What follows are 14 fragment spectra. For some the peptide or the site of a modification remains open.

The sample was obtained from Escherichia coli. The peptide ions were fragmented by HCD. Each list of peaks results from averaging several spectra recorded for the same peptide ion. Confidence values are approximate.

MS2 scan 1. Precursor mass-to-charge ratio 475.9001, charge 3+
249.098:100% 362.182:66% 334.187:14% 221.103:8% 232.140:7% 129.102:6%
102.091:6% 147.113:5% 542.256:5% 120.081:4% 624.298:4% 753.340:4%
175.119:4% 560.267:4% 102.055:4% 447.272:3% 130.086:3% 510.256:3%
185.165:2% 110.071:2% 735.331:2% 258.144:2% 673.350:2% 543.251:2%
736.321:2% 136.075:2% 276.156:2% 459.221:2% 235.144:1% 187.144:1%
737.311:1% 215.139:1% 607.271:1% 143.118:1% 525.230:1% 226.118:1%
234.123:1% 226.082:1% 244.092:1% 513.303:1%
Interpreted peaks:
147.113: y1 +K
276.156: y2 +E
510.256: y4 +FS
624.298: y5 +N
753.340: y6 +E
459.221: b4
560.267: b5 +T
673.350: b6 +L
129.102: y1-H2O
130.086: y1-NH3
258.144: y2-H2O
607.271: y5-NH3
735.331: y6-H2O
736.321: y6-NH3
226.118: b2-NH3
542.256: b5-H2O
102.055: E immonium
120.081: F immonium
543.251: b5-H2O iso1
Peptide call: KNSETLENFSEK - confident, 99%

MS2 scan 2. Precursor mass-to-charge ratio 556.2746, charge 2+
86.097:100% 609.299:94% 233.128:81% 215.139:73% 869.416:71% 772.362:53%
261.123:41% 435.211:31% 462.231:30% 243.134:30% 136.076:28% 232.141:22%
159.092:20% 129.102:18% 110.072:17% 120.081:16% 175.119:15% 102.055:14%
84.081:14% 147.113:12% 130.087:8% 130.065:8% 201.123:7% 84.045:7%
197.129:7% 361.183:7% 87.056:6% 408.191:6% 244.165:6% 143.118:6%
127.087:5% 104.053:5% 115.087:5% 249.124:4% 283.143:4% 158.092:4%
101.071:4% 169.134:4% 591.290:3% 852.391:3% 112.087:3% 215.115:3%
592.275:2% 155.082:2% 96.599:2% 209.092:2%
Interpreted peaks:
175.119: y1 +R
232.141: y2 +G
361.183: y3 +E
462.231: y4 +T
609.299: y5 +F
772.362: y6 +Y
869.416: y7 +P
435.211: y7++
243.134: b2 +LE
158.092: y1-NH3
215.115: y2-NH3
591.290: y5-H2O
592.275: y5-NH3
852.391: y7-NH3
215.139: a2
233.128: internal-PY-CO
249.124: internal-FT
261.123: internal-PY
408.191: internal-PYF
84.045: E-H2O immonium
86.097: L/I immonium
102.055: E immonium
112.087: R-NH3 immonium
120.081: F immonium
136.076: Y immonium
Peptide call: LEPYFTEGR - confident, 99%

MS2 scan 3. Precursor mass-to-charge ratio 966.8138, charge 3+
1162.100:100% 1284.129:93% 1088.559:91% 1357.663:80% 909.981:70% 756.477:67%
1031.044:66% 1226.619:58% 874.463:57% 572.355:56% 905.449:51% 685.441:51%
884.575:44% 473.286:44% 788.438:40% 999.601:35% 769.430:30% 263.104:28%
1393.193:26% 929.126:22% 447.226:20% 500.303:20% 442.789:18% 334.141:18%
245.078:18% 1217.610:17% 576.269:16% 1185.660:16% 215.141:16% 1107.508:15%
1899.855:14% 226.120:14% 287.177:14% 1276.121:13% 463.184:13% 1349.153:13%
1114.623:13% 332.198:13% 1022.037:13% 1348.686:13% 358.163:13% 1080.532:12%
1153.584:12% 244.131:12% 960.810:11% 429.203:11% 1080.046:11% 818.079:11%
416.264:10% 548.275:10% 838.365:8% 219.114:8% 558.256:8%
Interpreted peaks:
416.264: y4
473.286: y5 +G
572.355: y6 +V
685.441: y7 +I
756.477: y8 +A
884.575: y9 +K
442.789: y9++
999.601: y10 +D
500.303: y10++
1114.623: y11 +D
1185.660: y12 +A
788.438: y15++ +RAY
874.463: y17++ +GD
909.981: y18++ +A
1031.044: y20++ +EL
1088.559: y21++ +D
1162.100: y22++ +F
1226.619: y23++ +E
1284.129: y24++ +D
1357.663: y25++ +F
905.449: y25+++
1393.193: y26++ +A
929.126: y26+++
332.198: b3 +LAF
447.226: b4 +D
576.269: b5 +E
838.365: b7 +FD
1899.855: b17
1107.508: b20++ +DKA
1022.037: y20-H2O++
1080.046: y21-NH3++
1153.584: y22-NH3++
1217.610: y23-H2O++
1349.153: y25-NH3++
558.256: b5-H2O
548.275: a5
960.810: parent-H2O+++
219.114: internal-AF
244.131: internal-DK
245.078: internal-DE
263.104: internal-FD
334.141: internal-AFD
358.163: internal-DEL
429.203: internal-DELA
463.184: internal-AFDE
1080.532: y21-NH3++ iso1
Peptide call: LAFDEFDELAGDRAYADDKAIVGGIAR - confident, 99%

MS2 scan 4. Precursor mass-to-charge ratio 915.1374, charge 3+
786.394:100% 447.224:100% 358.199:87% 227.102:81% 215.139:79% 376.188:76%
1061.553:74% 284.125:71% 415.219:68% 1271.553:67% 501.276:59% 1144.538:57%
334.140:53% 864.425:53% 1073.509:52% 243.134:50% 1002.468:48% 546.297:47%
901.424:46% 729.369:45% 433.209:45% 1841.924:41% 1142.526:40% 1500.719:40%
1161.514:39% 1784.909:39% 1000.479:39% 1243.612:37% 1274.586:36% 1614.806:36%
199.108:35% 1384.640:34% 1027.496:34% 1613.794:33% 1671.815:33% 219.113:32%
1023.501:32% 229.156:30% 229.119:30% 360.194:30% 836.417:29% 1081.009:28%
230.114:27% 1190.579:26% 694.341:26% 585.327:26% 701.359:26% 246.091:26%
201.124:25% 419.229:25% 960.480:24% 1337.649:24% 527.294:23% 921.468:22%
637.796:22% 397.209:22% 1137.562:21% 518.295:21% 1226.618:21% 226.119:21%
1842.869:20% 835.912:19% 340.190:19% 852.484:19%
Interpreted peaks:
358.199: y3 +PEL
415.219: y4 +G
585.327: y6 +GL
229.119: b2 +LD
376.188: b3 +F
447.224: b4 +A
546.297: b5 +V
1023.501: b18++
243.134: y2-H2O
340.190: y3-H2O
397.209: y4-H2O
835.912: y15-NH3++
201.124: a2
419.229: a4
518.295: a5
284.125: internal-GPE
334.140: internal-DFA
433.209: internal-DFAV
836.417: y15-NH3++ iso1
Peptide call: LDFAVPVADKDEHGLQFYIGLGPEL - fairly confident, 90%

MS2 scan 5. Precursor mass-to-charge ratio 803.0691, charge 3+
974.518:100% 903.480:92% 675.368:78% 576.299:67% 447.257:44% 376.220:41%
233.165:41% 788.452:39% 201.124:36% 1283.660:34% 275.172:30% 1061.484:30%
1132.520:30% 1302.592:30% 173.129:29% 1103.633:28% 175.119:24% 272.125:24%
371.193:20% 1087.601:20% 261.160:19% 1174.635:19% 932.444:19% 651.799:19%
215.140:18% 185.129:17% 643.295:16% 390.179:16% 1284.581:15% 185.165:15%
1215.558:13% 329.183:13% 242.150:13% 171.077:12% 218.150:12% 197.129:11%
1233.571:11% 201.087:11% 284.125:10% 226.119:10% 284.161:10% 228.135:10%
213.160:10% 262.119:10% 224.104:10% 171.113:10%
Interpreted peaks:
218.150: y2 +AK
275.172: y3 +G
376.220: y4 +T
576.299: y6 +EA
675.368: y7 +V
788.452: y8 +L
903.480: y9 +D
974.518: y10 +A
1087.601: y11 +L
1174.635: y12 +S
261.160: b2 +LF
932.444: b7
1061.484: b8 +E
1132.520: b9 +A
1233.571: b10 +T
201.124: y2-NH3
329.183: y7-H2O++
1215.558: b10-H2O
1302.592: b11-H2O
651.799: b11-H2O++
233.165: a2
185.129: internal-LA
185.165: internal-LV-CO
201.087: internal-EA
213.160: internal-LV
Peptide call: LFWQHGYEATSLADLVEATGAK - confident, 99%

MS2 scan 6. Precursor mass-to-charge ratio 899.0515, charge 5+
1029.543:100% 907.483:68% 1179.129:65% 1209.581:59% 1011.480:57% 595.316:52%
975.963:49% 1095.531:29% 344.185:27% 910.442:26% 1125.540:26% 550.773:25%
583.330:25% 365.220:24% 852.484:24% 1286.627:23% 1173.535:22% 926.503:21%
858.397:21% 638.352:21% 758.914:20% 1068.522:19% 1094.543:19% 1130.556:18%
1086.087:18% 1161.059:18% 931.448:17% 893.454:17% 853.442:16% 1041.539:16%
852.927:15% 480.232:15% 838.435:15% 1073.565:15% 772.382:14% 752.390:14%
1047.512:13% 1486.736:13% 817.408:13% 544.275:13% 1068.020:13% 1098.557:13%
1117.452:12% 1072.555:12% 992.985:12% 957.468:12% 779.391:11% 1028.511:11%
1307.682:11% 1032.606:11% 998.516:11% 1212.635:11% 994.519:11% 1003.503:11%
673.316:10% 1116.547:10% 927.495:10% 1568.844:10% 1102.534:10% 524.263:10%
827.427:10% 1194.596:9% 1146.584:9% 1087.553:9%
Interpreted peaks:
480.232: y4
1173.535: y10
1286.627: y11 +L
1486.736: y13 +SI
779.391: y14++ +A
852.927: y15++ +F
910.442: y16++ +D
975.963: y17++ +M
1011.480: y18++ +A
1068.020: y19++ +L
1125.540: y20++ +D
1161.059: y21++ +A
893.454: y24+++ +PFL
673.316: b6
772.382: b7 +V
1047.512: b9 +QF
524.263: b9++
1146.584: b10 +V
758.914: b13++ +LTR
907.483: b16++ +PEA
1029.543: b18++ +PF
1086.087: b19++ +L
1179.129: b21++ +AD
544.275: internal-PFLAD
853.442: y15++ iso1
1068.522: y19++ iso1
Peptide call: KVDDNTVQFVLTRPEAPFLADLAMDFASILSKEYADAMMK - fairly confident, 90%

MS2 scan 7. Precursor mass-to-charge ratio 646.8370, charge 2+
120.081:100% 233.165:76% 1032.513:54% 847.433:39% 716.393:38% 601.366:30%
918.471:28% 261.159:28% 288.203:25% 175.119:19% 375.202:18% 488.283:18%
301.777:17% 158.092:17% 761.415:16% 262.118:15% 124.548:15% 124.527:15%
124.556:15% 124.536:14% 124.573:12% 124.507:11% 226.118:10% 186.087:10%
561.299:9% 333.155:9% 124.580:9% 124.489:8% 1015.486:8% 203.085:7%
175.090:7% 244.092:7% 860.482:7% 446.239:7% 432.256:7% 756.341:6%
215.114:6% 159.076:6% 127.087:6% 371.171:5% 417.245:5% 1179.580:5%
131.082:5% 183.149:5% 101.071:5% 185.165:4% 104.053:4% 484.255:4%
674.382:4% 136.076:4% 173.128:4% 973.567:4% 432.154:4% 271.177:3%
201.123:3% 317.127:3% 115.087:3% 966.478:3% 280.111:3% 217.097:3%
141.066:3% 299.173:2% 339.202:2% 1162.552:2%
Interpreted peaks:
175.119: y1 +R
288.203: y2 +I
417.245: y3 +E
488.283: y4 +A
601.366: y5 +I
716.393: y6 +D
847.433: y7 +M
918.471: y8 +A
1032.513: y9 +N
1179.580: y10 +F
261.159: b2 +LF
375.202: b3 +N
446.239: b4 +A
158.092: y1-NH3
271.177: y2-NH3
1015.486: y9-NH3
1162.552: y10-NH3
233.165: a2
175.090: internal-AM-CO
186.087: internal-NA
203.085: internal-AM
262.118: internal-FN
317.127: internal-NAM
333.155: internal-FNA
432.154: internal-NAMD
104.053: M immonium
120.081: F immonium
Peptide call: LFNAMDIAEIR - confident, 99%

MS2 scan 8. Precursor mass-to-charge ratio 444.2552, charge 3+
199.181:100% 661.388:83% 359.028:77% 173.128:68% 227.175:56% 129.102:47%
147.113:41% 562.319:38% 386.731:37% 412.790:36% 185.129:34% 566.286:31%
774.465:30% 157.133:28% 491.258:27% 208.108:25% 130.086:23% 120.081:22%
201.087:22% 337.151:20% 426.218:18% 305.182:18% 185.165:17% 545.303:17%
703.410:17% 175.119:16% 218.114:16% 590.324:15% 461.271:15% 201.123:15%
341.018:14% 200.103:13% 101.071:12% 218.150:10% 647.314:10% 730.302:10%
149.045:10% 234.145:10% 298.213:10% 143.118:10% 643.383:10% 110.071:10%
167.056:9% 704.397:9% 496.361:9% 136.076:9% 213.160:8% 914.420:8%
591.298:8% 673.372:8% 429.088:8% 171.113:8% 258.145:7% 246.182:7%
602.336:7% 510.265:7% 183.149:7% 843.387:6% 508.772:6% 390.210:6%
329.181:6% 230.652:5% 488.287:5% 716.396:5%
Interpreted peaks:
147.113: y1 +K
246.182: y2 +V
545.303: y5 +NAN
488.287: b4
602.336: b5 +N
673.372: b6 +A
129.102: y1-H2O
130.086: y1-NH3
Peptide call: KM(ox)VINALNANVK - fairly confident, 90%

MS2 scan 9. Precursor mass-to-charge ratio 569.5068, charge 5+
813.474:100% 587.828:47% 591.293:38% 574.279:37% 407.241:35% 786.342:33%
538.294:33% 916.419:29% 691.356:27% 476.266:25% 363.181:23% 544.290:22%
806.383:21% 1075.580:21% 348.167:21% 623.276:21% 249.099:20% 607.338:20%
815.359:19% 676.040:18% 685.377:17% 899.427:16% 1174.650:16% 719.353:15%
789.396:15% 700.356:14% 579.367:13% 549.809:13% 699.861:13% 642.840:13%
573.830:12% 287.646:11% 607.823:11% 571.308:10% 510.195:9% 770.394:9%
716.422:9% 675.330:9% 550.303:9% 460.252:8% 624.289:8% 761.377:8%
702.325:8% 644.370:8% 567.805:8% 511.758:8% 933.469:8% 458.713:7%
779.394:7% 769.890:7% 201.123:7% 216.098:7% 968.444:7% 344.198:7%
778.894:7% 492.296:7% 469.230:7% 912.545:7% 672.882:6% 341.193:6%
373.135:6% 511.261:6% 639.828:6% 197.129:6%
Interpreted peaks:
579.367: y4
716.422: y5 +H
813.474: y6 +P
407.241: y6++
912.545: y7 +V
492.296: y8++ +A
549.809: y9++ +D
642.840: y11++ +AD
699.861: y12++ +N
778.894: y14++ +GT
1075.580: b9
538.294: b9++
1174.650: b10 +V
587.828: b10++
644.370: b11++ +I
672.882: b12++ +G
769.890: y14-H2O++
344.198: b6-NH3++
197.129: internal-VP
216.098: internal-TN
373.135: internal-ADDA
469.230: internal-PELE
511.261: internal-PHYL
550.303: y9++ iso1
700.356: y12++ iso1
770.394: y14-H2O++ iso1
779.394: y14++ iso1
Peptide call: LKDLHPELEVIGTNADDAVPHYLRK - confident, 99%

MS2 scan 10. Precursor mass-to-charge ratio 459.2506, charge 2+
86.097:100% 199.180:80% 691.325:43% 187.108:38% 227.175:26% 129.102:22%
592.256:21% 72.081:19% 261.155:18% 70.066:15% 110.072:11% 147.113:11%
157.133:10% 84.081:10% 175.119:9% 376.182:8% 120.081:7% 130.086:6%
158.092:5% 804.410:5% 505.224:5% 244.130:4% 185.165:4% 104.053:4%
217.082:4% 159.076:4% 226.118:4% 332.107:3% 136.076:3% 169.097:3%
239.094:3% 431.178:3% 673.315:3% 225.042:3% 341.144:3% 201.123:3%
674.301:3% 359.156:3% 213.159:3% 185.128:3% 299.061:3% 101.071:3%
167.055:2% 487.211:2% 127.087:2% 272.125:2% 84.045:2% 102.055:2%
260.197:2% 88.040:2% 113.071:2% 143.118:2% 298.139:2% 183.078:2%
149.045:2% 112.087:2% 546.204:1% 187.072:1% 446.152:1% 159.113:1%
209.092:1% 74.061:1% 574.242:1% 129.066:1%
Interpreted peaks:
147.113: y1 +K
261.155: y2 +N
376.182: y3 +D
505.224: y4 +E
592.256: y5 +S
691.325: y6 +V
804.410: y7 +I
227.175: b2 +LI
129.102: y1-H2O
130.086: y1-NH3
244.130: y2-NH3
359.156: y3-NH3
487.211: y4-H2O
574.242: y5-H2O
673.315: y6-H2O
674.301: y6-NH3
199.180: a2
159.113: internal-VS-CO
169.097: internal-VS-H2O
185.165: internal-IV-CO
187.108: internal-VS
213.159: internal-IV
217.082: internal-SE
332.107: internal-SED
431.178: internal-VSED
446.152: internal-SEDN
72.081: V immonium
84.045: E-H2O immonium
84.081: K-NH3 immonium
86.097: L/I immonium
88.040: D immonium
102.055: E immonium
Peptide call: LIVSEDNK - confident, 99%

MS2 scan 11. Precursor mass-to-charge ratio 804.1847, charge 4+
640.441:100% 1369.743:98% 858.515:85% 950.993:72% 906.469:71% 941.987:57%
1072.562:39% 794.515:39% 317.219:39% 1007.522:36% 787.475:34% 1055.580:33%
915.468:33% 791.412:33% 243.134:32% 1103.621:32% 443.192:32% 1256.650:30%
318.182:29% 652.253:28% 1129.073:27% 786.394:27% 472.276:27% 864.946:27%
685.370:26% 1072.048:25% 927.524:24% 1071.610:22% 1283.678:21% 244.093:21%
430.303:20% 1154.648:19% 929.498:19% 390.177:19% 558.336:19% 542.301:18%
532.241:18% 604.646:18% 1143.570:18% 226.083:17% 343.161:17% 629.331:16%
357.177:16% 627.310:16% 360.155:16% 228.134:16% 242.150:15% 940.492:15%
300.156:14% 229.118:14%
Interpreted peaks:
317.219: y3 +IGK
430.303: y4 +L
640.441: y6 +PL
787.475: y7 +M(ox)
858.515: y8 +A
1071.610: y10 +NV
318.182: b3 +LGF
1143.570: b9
1256.650: b10 +L
1369.743: b11 +L
685.370: b11++
791.412: b13++ +PD
864.946: b14++ +F
915.468: b15++ +T
950.993: b16++ +A
1007.522: b17++ +L
1072.048: b18++ +E
1129.073: b19++ +N
794.515: y8-CH4SO
906.469: b15-H2O++
941.987: b16-H2O++
226.083: internal-EN-H2O
243.134: internal-LE
244.093: internal-EN
343.161: internal-ENV
357.177: internal-LEN
360.155: internal-PDF
532.241: internal-PDFTA
1072.562: b18++ iso1
Peptide call: LGFIYQFHHLLPDFTALENVAM(ox)PLLIGK - confident, 99%

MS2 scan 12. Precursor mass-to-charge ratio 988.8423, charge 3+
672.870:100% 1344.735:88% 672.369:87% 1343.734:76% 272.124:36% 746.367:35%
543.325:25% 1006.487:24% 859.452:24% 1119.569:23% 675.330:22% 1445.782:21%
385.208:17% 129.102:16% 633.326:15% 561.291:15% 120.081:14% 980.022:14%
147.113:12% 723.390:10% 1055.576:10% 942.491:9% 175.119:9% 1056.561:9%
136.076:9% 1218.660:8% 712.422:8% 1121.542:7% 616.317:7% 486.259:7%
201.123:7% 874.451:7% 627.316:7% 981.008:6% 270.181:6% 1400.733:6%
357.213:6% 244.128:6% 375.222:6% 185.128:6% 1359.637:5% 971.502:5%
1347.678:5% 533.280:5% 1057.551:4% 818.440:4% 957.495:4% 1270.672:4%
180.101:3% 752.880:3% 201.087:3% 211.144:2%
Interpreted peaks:
147.113: y1 +K
375.222: y3 +EV
561.291: y5 +GE
675.330: y6 +N
746.367: y7 +A
859.452: y8 +I
1006.487: y9 +M(ox)
1119.569: y10 +L
1347.678: y12 +EV
712.422: b6
980.022: b18++
129.102: y1-H2O
357.213: y3-H2O
486.259: y4-H2O
942.491: y9-CH4SO
1055.576: y10-CH4SO
971.502: b18-NH3++
120.081: F immonium
Peptide call: LEKLDIATGETVEFAEVLM(ox)IANGEEVK - fairly confident, 90%

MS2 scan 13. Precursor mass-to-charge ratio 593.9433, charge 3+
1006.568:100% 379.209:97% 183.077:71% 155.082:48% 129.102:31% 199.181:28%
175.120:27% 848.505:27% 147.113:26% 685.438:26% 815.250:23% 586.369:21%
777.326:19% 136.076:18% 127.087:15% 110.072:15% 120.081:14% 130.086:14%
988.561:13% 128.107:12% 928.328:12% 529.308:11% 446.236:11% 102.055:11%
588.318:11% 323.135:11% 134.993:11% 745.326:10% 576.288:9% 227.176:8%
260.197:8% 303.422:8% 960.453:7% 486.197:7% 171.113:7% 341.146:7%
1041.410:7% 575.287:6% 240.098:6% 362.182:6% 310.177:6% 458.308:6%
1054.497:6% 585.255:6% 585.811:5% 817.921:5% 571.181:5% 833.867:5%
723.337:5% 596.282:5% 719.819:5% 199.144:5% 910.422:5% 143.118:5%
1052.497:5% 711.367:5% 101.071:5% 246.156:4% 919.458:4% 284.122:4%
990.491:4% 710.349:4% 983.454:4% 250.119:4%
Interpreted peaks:
175.120: y1 +R
446.236: y4 +GVD
723.337: y6 +NY
362.182: y6++
983.454: y8 +LM(ox)
1054.497: y9 +A
596.282: y10++ +H
719.819: y12++ +SC(cam)
777.326: y13++ +D
833.867: y14++ +L
227.176: b2 +LL
919.458: y8-CH4SO
990.491: y9-CH4SO
745.326: y13-CH4SO++
199.181: a2
110.072: H immonium
136.076: Y immonium
Peptide call: LLDSC(cam)HALM(ox)NYGVDR - confident, 99%

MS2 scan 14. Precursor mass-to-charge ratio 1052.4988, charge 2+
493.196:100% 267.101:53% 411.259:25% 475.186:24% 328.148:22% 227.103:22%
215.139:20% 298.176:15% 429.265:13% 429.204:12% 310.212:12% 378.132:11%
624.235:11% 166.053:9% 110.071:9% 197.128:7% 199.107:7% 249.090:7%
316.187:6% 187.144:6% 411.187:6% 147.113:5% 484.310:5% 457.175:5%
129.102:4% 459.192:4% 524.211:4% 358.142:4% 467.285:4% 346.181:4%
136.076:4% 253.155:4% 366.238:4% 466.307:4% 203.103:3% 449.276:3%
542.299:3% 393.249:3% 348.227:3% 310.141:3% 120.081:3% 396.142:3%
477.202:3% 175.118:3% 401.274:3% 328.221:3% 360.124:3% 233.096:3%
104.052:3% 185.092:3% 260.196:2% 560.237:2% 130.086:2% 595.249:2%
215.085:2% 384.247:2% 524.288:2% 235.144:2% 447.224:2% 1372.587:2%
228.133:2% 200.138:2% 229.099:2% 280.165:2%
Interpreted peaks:
147.113: y1 +K
260.196: y2 +I
129.102: y1-H2O
130.086: y1-NH3
199.107: b2-NH3
328.148: b3-NH3
104.052: M immonium
120.081: F immonium
136.076: Y immonium
Peptide call: KSEPM(ox)LNDTESYFNTAIK - tentative, 60% or other - tentative, 40%